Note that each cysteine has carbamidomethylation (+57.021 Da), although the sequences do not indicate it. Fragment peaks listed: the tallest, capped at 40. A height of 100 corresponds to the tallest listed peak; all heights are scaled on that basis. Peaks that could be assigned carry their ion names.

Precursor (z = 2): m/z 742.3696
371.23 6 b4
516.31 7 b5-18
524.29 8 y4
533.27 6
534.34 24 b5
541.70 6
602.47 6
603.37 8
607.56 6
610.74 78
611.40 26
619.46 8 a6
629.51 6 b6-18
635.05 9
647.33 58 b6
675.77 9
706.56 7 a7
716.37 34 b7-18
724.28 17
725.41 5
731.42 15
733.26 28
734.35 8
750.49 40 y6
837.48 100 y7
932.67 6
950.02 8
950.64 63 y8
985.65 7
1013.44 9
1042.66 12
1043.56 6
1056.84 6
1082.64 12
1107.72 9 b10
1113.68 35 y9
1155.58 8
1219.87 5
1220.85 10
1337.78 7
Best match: GAELYLSPEFTEK
Est. probability: 99%
Modified residues: none
Theoretical neutral mass: 1482.7242 Da
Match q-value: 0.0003
Protein's organism: Bacillus subtilis
Measured neutral mass: 1482.725 Da
Stretches of unproven order: G1-L4, P8-E9, T11-K13

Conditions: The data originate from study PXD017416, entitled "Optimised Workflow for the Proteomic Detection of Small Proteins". The sample was prepared from Bacillus subtilis subsp. subtilis str. 168. The sample: strain: 168 trp+; material: cells; extract: trypsin digest; method: LTQ Orbitrap Elite, CID. The sample was digested using trypsin. Ions fragmented via CID. Fragment masses are of low resolution, good to about 0.5 m/z.